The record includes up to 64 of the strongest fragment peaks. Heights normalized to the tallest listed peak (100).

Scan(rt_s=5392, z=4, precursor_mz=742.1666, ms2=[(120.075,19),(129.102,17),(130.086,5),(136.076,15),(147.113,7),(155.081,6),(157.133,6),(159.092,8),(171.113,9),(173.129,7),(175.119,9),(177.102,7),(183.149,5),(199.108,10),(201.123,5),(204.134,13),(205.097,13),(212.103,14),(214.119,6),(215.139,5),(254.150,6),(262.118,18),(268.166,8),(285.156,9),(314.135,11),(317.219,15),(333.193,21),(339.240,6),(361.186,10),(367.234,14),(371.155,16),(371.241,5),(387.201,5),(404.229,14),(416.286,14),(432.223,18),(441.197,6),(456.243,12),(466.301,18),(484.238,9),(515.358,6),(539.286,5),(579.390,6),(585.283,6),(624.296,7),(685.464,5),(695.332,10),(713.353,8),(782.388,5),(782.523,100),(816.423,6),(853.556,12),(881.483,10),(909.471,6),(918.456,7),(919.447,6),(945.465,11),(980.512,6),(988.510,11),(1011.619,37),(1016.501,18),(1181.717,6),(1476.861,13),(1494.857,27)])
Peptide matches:
1. FGGVAPTTS[Formyl]VALGTALPTDGIGTAPGLVVIGK (50%)
2. FGGVAPT[Formyl]TSVALGTALPTDGIGTAPGLVVIGK (15%)
3. FGGVAPTT[Formyl]SVALGTALPTDGIGTAPGLVVIGK (15%)
4. FGGVAPTTSVALGT[Formyl]ALPTDGIGTAPGLVVIGK (5%)
Same sequence; the site is what is uncertain.
From protein: IPTL-CTERM protein sorting domain-containing protein (MELA_00855, A0A564ZIL9)
Residues: 174-205
Taxon: Candidatus Methylomirabilis
Precursor neutral mass: 2964.637 Da
Identified fragments for the first candidate:
- y(1)-H2O, 129.102
- y(1)-NH3, 130.086
- y(1), 147.113
- internal PG, 155.081
- internal VA, 171.113
- a(2), 177.102
- internal PT, 199.108
- y(2), 204.134
- b(2), 205.097
- internal GGV, 214.119
- b(3), 262.118
- internal VAP, 268.166
- internal GGVA, 285.156
- internal PTD, 314.135
- y(3), 317.219
- a(4), 333.193
- b(4), 361.186
- internal PGLV, 367.234
- internal PTDG, 371.155
- a(5), 404.229
- y(4), 416.286
- b(5), 432.223
- internal PGLVV, 466.301
- internal PTDGI, 484.238
- y(5), 515.358
- internal PGLVVI, 579.390
- internal PTTS[Formyl]VA, 585.283
- y(7), 685.464
- b(8)-H2O, 713.353
- y(9), 853.556
- b(10), 945.465
- a(11), 988.510
- y(11), 1011.619
- b(11), 1016.501
- y(13), 1181.717
- y(16), 1494.857

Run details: Species sampled: Candidatus Methylomirabilis lanthanidiphila. The study asks what gives Methylomirabilis lanthanidiphila its polygonal cell shape and identifies its surface layer (S-layer) protein. S-layer patches were enriched from an anaerobic methane-oxidizing bioreactor enrichment culture by SDS boiling and ultracentrifugation, then digested in solution and analysed by shotgun proteomics, including a check for glycosylation. The proteins underwent trypsin digestion. The experiment used Q Exactive as its mass spectrometer.